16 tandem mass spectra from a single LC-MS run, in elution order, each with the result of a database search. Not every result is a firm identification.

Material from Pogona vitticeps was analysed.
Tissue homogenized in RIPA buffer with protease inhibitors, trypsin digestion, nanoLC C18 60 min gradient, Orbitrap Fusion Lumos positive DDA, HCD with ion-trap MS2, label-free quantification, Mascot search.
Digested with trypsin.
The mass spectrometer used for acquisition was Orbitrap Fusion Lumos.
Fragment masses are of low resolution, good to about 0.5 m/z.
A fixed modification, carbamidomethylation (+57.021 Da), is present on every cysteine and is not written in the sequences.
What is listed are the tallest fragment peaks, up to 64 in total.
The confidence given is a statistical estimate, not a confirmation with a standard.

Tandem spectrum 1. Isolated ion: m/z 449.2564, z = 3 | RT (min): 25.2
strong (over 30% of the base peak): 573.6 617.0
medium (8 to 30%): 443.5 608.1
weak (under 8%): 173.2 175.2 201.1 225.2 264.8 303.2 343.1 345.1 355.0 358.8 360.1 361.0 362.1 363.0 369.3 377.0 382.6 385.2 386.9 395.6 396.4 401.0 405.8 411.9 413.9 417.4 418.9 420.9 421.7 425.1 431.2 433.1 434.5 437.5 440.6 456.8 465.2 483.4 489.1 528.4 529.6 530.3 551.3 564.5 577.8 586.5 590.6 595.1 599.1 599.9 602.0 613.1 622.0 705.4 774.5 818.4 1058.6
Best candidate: no peptide assigned

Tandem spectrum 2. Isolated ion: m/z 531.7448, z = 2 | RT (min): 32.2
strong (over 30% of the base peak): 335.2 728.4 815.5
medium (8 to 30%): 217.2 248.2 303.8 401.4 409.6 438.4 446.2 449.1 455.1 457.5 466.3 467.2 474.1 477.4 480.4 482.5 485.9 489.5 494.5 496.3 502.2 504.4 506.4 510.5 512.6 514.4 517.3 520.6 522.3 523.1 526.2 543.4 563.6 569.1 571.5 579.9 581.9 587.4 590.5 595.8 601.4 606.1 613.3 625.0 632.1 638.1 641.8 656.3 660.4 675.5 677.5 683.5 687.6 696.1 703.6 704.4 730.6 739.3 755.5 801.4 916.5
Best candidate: MLPDRDCR, 75%; or none of these, 25%
Ion assignments: 728.4 b6; 335.2 y2; 217.2 a2; 606.1 y4; 613.3 b5

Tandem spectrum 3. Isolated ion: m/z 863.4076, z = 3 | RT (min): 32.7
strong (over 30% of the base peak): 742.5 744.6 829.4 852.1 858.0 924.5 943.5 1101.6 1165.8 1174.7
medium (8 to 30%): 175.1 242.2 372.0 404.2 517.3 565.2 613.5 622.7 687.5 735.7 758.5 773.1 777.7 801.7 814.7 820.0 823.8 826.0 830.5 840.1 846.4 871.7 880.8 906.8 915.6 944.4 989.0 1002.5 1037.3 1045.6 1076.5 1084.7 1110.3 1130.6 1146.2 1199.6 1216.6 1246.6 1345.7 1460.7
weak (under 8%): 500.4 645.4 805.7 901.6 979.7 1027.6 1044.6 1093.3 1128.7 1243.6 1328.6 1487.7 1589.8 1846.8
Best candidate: no reliable match

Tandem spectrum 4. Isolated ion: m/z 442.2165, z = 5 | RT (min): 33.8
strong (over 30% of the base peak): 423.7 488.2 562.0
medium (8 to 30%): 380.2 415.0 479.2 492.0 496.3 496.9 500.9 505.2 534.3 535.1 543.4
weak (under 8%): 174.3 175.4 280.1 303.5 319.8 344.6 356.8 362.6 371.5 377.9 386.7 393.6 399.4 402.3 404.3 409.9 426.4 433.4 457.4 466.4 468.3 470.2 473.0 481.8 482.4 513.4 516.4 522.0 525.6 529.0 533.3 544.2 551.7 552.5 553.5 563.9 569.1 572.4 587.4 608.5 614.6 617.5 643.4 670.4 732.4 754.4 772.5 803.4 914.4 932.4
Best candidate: no peptide assigned

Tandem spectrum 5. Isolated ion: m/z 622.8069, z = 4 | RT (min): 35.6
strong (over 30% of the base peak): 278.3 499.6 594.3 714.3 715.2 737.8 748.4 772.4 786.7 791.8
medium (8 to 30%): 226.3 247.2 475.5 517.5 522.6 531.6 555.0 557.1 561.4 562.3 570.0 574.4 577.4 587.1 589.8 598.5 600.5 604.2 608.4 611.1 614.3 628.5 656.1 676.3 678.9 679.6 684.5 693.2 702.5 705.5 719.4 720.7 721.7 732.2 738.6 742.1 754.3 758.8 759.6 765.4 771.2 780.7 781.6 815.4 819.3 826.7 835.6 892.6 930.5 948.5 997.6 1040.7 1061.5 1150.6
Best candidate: no reliable match

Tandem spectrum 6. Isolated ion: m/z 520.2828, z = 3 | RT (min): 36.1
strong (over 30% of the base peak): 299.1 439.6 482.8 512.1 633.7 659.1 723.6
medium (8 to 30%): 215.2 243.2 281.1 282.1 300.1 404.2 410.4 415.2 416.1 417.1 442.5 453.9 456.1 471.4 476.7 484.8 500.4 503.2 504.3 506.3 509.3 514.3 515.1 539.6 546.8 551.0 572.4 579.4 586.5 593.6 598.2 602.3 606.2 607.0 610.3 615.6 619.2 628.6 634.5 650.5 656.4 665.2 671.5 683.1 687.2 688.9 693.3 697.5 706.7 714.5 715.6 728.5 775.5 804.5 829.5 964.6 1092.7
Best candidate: no reliable match

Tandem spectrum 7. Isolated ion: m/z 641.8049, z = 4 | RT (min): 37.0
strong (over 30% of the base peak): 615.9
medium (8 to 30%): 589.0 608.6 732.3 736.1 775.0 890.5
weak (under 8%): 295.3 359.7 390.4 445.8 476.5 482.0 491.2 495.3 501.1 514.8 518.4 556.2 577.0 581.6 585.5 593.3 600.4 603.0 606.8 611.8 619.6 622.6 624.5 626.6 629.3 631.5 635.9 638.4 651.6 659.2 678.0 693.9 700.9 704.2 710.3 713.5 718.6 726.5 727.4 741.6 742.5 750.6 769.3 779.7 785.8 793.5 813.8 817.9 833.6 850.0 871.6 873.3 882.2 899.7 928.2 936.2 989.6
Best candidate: no reliable match

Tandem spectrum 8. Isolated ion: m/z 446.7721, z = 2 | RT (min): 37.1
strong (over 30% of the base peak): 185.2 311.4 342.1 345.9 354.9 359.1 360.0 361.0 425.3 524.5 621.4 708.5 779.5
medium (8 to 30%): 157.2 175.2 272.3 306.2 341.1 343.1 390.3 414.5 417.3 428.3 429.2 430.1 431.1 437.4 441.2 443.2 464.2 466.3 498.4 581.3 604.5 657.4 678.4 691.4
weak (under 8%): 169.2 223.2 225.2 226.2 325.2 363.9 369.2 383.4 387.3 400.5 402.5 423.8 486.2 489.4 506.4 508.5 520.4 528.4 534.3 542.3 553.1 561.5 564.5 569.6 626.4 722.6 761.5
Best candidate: IASPVLHR, 98%
Molecular formula: C40H69N13O10
Calculated mass: 891.5290 Da
Ion assignments: 708.5 y6; 621.4 y5; 779.5 y7; 311.4 y5(2+); 354.9 y6(2+); 425.3 y3; 185.2 b2; 524.5 y4; 157.2 a2 or y1-H2O; 175.2 y1; 581.3 b6; 272.3 b3; 691.4 y6-NH3; 604.5 y5-NH3; 390.3 y7(2+); 761.5 y7-H2O; 506.4 y4-H2O; 369.2 b4

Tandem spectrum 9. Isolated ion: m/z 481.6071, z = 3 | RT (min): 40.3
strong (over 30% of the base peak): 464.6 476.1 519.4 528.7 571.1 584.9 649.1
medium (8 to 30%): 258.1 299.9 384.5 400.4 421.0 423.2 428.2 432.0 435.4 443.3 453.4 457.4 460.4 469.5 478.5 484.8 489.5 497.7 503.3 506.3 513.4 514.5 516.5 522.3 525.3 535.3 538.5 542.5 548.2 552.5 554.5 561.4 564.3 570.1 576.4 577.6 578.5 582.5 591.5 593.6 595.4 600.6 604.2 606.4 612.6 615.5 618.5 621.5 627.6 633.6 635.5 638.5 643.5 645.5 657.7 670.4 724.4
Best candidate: not identified

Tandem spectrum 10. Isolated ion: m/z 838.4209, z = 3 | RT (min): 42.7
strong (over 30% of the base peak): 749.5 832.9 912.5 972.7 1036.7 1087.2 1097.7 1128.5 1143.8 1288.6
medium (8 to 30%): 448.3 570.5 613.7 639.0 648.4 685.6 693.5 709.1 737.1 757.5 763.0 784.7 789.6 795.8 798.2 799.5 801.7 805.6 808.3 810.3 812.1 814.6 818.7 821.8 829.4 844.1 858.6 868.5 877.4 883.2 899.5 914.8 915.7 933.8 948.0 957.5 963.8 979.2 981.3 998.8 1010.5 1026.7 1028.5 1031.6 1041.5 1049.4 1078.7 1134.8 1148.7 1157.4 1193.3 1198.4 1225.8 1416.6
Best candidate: no confident match

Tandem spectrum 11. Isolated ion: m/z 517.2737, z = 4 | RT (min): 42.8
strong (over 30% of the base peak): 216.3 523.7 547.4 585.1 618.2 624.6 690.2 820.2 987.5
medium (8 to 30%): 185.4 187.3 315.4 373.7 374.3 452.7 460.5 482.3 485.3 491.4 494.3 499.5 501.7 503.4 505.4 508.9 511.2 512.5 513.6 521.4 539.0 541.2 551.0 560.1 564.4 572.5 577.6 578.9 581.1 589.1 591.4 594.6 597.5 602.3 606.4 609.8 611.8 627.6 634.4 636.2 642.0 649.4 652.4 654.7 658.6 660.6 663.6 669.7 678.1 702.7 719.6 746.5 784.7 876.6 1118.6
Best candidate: unidentified

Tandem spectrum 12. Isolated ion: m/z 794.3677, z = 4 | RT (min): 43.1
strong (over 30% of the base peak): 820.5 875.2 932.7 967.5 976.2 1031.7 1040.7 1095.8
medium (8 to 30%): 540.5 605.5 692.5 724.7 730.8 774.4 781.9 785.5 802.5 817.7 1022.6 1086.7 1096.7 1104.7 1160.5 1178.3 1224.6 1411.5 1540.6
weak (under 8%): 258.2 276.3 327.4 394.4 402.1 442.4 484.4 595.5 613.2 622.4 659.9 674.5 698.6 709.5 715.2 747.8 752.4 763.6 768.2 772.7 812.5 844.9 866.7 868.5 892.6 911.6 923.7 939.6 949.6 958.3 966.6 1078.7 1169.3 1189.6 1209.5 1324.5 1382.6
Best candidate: no reliable match

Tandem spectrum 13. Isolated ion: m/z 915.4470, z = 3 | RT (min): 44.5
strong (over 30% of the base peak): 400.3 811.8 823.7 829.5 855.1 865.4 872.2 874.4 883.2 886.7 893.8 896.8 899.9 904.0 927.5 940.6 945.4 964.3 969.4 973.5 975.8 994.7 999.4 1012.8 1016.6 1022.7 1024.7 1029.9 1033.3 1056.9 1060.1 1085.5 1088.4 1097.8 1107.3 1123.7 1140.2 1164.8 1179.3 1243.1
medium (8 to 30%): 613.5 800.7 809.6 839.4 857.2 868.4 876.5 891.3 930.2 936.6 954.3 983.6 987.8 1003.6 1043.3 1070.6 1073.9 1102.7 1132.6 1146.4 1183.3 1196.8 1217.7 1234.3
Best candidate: no confident match

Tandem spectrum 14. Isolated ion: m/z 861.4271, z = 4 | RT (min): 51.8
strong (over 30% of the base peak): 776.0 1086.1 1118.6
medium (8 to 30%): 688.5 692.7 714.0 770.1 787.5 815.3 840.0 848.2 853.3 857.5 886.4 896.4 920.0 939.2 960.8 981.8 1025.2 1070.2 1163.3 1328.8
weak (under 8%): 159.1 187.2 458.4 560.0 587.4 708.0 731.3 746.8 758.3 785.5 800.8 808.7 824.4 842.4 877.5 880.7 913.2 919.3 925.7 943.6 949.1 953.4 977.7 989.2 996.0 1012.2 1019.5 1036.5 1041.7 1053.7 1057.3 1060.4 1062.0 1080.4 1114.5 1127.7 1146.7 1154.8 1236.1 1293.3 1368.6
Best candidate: none found

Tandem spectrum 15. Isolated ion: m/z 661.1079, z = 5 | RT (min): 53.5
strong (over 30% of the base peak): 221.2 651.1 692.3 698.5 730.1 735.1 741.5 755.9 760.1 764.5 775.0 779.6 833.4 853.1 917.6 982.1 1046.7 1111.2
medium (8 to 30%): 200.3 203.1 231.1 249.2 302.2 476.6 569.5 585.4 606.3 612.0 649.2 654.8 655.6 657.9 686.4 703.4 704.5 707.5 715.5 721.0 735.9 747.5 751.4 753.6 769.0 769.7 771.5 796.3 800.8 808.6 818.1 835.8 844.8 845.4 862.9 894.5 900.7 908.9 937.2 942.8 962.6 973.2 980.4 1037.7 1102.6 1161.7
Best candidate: not identified

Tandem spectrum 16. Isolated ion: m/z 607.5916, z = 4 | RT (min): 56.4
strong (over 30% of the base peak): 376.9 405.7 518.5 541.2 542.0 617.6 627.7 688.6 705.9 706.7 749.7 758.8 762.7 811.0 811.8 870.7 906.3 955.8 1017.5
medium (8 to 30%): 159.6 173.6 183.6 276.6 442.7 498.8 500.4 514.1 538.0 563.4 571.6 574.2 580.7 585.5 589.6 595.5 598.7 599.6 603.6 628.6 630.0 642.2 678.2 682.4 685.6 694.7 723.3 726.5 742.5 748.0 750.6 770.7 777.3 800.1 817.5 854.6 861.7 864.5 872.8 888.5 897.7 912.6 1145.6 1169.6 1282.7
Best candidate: no peptide assigned